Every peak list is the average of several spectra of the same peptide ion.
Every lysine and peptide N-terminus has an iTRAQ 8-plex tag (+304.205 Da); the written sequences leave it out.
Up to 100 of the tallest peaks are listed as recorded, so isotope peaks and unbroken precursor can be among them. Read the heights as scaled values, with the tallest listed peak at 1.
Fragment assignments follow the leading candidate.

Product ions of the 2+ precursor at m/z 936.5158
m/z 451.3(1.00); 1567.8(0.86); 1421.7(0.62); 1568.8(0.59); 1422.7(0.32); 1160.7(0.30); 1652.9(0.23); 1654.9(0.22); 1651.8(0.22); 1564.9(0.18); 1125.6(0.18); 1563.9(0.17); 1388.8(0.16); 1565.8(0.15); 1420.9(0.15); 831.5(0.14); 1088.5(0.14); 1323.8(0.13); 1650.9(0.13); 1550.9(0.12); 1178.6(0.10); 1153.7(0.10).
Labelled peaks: 451.3 (y1), 831.5 (y5-H2O), 1125.6 (y7), 1421.7 (b10), 1422.7 (b10 isotope)
Peptide: DLDVM[+15.9949]EELGVK
Estimated probability: 0.60

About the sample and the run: The sample analysed here came from Arabidopsis thaliana. Which fragmentation method? CID. Expect fragment mass errors of up to 0.5 m/z.